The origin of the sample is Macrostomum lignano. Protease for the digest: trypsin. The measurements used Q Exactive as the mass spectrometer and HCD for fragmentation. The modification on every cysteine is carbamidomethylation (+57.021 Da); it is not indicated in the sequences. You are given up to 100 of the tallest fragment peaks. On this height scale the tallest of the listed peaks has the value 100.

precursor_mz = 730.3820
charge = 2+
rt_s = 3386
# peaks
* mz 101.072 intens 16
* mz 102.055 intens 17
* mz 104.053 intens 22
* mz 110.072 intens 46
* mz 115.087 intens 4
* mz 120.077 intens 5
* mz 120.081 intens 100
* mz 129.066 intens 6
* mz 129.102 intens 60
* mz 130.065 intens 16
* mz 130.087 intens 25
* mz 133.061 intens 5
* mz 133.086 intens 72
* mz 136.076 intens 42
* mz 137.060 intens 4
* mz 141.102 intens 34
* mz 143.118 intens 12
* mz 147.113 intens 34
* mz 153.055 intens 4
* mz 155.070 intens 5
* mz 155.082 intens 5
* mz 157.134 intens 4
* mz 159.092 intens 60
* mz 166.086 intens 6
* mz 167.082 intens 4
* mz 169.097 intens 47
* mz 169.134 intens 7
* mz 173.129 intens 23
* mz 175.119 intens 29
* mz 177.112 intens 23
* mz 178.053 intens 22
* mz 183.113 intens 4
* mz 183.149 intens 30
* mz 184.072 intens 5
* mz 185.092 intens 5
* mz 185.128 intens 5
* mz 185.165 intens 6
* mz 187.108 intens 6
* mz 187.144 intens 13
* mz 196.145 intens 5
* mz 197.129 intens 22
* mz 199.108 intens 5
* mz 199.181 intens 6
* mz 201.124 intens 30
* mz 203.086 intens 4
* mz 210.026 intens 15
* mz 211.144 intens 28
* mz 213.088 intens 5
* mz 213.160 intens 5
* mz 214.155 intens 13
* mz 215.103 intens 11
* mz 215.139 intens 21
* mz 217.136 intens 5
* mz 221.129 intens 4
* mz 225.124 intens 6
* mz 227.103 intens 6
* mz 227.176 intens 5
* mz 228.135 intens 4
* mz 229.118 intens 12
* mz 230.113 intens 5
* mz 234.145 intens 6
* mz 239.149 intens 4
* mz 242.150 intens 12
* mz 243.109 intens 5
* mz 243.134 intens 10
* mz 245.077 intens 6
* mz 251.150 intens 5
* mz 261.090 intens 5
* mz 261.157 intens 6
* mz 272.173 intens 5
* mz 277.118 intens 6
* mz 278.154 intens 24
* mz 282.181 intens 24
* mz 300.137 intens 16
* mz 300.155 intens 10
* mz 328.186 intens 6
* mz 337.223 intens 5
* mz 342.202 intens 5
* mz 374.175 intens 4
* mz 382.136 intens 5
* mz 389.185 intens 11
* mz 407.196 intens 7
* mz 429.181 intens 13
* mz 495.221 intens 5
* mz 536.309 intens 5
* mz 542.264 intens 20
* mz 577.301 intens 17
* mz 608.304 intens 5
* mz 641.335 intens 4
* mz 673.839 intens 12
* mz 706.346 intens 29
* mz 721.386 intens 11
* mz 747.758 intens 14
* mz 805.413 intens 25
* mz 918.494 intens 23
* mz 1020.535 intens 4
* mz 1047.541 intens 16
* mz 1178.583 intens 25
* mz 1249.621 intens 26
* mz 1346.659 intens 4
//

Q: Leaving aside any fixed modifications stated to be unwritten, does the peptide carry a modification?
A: Negative.

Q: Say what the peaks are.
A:
147.113 → y1 +K
278.154 → y2 +M
407.196 → y3 +E
577.301 → y5 +GL
706.346 → y6 +E
805.413 → y7 +V
918.494 → y8 +L
1047.541 → y9 +E
1178.583 → y10 +M
1249.621 → y11 +A
1346.659 → y12 +P
673.839 → y12++
211.144 → b2 +LP
282.181 → b3 +A
542.264 → b5 +ME
129.102 → y1-H2O
130.087 → y1-NH3
389.185 → y3-H2O
183.149 → a2
300.137 → int PAM
300.155 → int EGL
342.202 → int ELV
374.175 → int MEL
429.181 → int PAME
641.335 → int PAMELV
102.055 → E immonium
104.053 → M immonium

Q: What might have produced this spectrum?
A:
1. LPAMELVEGLEMK (prob. 99%)

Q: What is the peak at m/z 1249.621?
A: At m/z 1249.621: y11, corresponding to the last 11 residues (AMELVEGLEMK), charge 1+.